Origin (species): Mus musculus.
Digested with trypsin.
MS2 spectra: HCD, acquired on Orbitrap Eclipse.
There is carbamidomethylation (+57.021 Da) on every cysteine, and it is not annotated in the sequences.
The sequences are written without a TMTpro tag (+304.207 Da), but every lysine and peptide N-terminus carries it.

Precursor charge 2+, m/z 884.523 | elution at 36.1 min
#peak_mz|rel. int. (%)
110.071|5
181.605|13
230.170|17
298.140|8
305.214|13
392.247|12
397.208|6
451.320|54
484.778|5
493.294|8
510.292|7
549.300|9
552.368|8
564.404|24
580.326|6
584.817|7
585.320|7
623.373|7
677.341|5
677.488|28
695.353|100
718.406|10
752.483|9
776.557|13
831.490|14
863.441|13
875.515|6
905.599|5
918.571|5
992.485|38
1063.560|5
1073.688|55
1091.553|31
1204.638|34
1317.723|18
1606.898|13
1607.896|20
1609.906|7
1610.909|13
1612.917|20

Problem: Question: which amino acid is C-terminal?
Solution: K, that is, lysine.

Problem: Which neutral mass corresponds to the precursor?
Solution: 1767.031 Da, calculated as (m/z − 1.00728) × 2.

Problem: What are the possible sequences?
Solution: STSDPAEVLIK
Match probability: 99%

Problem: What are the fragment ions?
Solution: 695.353 = b4, 1073.688 = y7, 451.320 = y1, 992.485 = b7, 1204.638 = b9, 1091.553 = b8, 677.488 = y3, 564.404 = y2, 1317.723 = b10, 305.214 = tag ion, 863.441 = b6, 776.557 = y4, 392.247 = b1, 493.294 = b2, 298.140 = internal PAE, 510.292 = internal PAEVL, 623.373 = internal PAEVLI, 580.326 = b3, 397.208 = internal PAEV, 875.515 = prec-18^2, 905.599 = y5, 1063.560 = a8, 677.341 = b4-18

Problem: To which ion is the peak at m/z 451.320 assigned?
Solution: Assignment for m/z 451.320: y1, i.e. the last residue (K), charge 1+.

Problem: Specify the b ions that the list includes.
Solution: b1, b2, b3, b4, b6, b7, b8, b9 and b10.